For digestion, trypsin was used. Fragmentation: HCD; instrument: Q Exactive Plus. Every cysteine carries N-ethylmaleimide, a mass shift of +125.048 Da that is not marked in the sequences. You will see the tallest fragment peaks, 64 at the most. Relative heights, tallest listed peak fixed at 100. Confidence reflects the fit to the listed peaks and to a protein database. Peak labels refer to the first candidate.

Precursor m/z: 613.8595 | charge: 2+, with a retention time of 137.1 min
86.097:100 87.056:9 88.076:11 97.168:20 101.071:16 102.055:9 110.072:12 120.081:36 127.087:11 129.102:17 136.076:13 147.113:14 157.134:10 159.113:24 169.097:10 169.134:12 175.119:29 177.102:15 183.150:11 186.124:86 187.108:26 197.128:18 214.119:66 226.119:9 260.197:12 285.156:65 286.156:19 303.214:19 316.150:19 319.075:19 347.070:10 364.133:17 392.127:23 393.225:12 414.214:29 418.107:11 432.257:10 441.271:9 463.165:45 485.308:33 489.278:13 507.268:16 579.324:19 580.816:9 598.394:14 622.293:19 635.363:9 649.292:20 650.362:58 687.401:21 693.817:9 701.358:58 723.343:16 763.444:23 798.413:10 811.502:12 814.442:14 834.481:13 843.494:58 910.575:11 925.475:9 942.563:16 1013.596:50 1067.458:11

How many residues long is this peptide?
Length: 12 residues.

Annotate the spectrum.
[(86.097, "imm(L/I)"), (87.056, "a1"), (101.071, "imm(Q)"), (129.102, "y1-H2O"), (147.113, "y1"), (186.124, "a2"), (214.119, "b2"), (260.197, "y2"), (285.156, "b3"), (687.401, "y6"), (843.494, "y8"), (942.563, "y9"), (1013.596, "y10")]

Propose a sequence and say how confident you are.
1) NVAVGVAQDLIK	99%
Likely co-fragmented peptide: NKHFYEM(ox)PPHIFAVTDNAFR [z=4] - y1 175.119, y3 393.225, y4 507.268, y5 622.293, y6 723.343